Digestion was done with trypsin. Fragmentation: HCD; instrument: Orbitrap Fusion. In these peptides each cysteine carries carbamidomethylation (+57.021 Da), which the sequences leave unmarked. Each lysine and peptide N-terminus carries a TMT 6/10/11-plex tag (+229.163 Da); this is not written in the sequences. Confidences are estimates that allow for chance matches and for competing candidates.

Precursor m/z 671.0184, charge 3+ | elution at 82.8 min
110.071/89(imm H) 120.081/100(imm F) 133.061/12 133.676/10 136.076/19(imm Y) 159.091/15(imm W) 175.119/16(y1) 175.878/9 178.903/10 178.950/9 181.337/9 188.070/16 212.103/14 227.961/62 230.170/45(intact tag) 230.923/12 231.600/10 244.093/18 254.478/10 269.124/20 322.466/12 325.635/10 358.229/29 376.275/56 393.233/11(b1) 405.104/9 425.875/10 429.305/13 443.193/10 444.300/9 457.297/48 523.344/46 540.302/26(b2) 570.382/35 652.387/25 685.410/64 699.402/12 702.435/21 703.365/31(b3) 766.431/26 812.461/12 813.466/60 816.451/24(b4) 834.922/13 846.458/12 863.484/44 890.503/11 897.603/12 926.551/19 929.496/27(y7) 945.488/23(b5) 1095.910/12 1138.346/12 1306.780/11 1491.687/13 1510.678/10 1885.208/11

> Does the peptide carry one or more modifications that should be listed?
None.

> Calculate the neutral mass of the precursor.
M = (m/z − 1.00728) × 3 = 2010.033 Da.

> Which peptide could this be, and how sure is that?
YFYIEHNLQVNWR (very high)

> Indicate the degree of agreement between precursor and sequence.
Theoretical m/z 671.0178; mass error +0.9 ppm.

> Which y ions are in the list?
y1 and y7.